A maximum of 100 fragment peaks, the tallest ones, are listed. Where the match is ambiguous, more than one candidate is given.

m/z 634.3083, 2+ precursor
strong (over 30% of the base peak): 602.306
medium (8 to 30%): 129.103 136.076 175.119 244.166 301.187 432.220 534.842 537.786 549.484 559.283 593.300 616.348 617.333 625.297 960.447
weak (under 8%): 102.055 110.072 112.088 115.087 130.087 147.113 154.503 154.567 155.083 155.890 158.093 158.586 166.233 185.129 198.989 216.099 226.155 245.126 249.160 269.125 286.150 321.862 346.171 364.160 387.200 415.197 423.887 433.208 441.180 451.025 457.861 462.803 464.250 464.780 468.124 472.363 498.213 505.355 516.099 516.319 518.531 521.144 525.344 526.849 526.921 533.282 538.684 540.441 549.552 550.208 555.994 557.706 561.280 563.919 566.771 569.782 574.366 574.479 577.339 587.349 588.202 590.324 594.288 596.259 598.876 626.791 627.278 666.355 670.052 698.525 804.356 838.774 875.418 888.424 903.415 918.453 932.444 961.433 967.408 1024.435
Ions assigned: y1 +K at 147.11; y2 +P at 244.17; y3 +G at 301.19; y4 +Y at 464.25; y5 +L at 577.34; y9^2+ at 569.78; b2 +ER at 286.15; b3 +E at 415.20; b6 +M[+15.9949]EL at 804.36; b7 +Y at 967.41; b8 +G at 1024.44; y1-18 at 129.10; y1-17 at 130.09; y2-18 at 226.16; y8-64 at 918.45; y9-64^2+ at 537.79; b2-17 at 269.13; b5-64 at 627.28; b7-64 at 903.42; b8-64 at 960.45; a1 at 102.06; a3 at 387.20; prec-64^2+ at 602.31; prec-18^2+ at 625.30; immonium R-17 at 112.09; immonium Y at 136.08
Top hit: EREM[+15.9949]ELYGPK (confidence 90%)
Theoretical neutral mass: 1266.5914 Da; Precursor error: +8.4 ppm; Bonds covered: 8 of 9; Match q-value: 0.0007; Species: Homo sapiens

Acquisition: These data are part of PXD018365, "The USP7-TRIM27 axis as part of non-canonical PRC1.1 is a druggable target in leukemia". The sample under study is from Homo sapiens. The study examines how the deubiquitinase USP7 and TRIM27 contribute to the non-canonical PRC1.1 Polycomb complex in leukemia cells. GFP-tagged Polycomb subunits or USP7 were pulled down from K562 nuclear extracts, and interactors were quantified label-free. Pull-downs compared USP7 inhibitor (P22077) treatment with DMSO vehicle. Sample details: strain: K562; genotype: expressing GFP-RING1B; treatment: vehicle (DMSO); extract: GFP-Trap pull-down. Proteolysis was carried out with trypsin. Acquired on Q Exactive with HCD.